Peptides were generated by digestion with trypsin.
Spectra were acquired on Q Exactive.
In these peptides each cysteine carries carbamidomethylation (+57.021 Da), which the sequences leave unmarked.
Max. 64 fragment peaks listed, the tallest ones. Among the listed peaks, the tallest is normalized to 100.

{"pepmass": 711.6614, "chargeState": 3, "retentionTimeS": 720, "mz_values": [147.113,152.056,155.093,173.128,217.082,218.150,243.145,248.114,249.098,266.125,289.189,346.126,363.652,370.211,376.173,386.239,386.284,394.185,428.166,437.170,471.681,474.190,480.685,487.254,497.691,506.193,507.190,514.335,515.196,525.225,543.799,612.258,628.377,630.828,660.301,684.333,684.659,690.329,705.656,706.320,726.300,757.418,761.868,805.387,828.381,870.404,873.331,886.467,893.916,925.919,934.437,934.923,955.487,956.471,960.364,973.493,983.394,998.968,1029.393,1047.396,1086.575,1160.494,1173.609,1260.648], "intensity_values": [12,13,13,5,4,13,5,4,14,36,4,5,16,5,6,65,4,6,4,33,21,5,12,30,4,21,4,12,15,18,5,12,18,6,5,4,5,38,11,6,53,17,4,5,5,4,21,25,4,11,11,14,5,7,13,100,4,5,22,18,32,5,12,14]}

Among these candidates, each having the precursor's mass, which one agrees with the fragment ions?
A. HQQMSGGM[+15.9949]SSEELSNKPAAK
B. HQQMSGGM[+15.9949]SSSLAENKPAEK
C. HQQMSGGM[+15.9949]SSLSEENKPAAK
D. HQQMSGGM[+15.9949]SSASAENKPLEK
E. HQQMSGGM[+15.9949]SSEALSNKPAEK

C. Series b and y, matched ions: 24 for A, 21 for B, 29 for C, 19 for D and 21 for E.

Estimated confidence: confident, 99%
Ions assigned: 147.113 is y1; 218.150 is y2; 289.189 is y3; 386.239 is y4; 514.335 is y5; 628.377 is y6; 757.418 is y7; 886.467 is y8; 973.493 is y9; 487.254 is y9^2; 1086.575 is y10; 543.799 is y10^2; 1173.609 is y11; 1260.648 is y12; 630.828 is y12^2; 870.404 is y17^2; 934.437 is y18^2; 266.125 is b2; 394.185 is b3; 525.225 is b4; 612.258 is b5; 726.300 is b7; 363.652 is b7^2; 873.331 is b8; 437.170 is b8^2; 960.364 is b9; 480.685 is b9^2; 1047.396 is b10; 1160.494 is b11; 370.211 is y7-H2O^2; 955.487 is y9-H2O; 956.471 is y9-NH3; 925.919 is y18-NH3^2; 248.114 is b2-H2O; 249.098 is b2-NH3; 376.173 is b3-H2O; 428.166 is b8-H2O^2; 471.681 is b9-H2O^2; 983.394 is b10-CH4SO; 1029.393 is b10-H2O; 515.196 is b10-H2O^2; 690.329 is p-CH4SO^3; 705.656 is p-H2O^3; 217.082 is SE internal; 243.145 is NK internal; 346.126 is SEE internal; 934.923 is y18^2 13C